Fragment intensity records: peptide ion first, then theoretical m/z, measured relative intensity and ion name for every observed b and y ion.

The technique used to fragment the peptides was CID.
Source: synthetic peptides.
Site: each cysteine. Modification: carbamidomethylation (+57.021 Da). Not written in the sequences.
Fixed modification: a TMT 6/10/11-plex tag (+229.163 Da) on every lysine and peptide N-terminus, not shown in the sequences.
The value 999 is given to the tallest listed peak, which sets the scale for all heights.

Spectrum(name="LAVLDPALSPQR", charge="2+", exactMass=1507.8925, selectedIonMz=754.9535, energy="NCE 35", ms2={343.254: (60, "b1"), 400.230: (20, "y3"), 414.291: (80, "b2"), 487.262: (20, "y4"), 513.360: (100, "b3"), 600.346: (10, "y5"), 626.444: (70, "b4"), 741.471: (889, "b5"), 768.436: (999, "y7"), 883.463: (30, "y8"), 909.561: (20, "b7"), 996.547: (60, "y9"), 1022.645: (20, "b8"), 1095.616: (30, "y10"), 1109.677: (20, "b9"), 1166.653: (60, "y11")})

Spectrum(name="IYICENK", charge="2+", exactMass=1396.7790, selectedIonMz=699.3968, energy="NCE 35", ms2={343.254: (360, "b1"), 376.276: (110, "y1"), 490.319: (310, "y2"), 506.318: (500, "b2"), 619.361: (480, "y3"), 779.392: (739, "y4"), 892.476: (490, "y5"), 908.475: (260, "b5"), 1022.518: (100, "b6"), 1055.539: (999, "y6")})

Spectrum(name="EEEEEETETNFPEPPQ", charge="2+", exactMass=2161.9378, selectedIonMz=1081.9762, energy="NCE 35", ms2={341.182: (589, "y3"), 470.225: (20, "y4"), 567.277: (609, "y5"), 617.298: (20, "b3"), 714.346: (539, "y6"), 746.341: (30, "b4"), 828.389: (90, "y7"), 875.383: (60, "b5"), 929.436: (250, "y8"), 1004.426: (120, "b6"), 1058.479: (50, "y9"), 1105.473: (90, "b7"), 1159.527: (80, "y10"), 1234.516: (380, "b8"), 1288.569: (30, "y11"), 1335.564: (130, "b9"), 1417.612: (10, "y12"), 1449.607: (430, "b10"), 1596.675: (999, "b11"), 1675.697: (10, "y14"), 1693.728: (10, "b12"), 1804.740: (50, "y15"), 1822.770: (999, "b13")})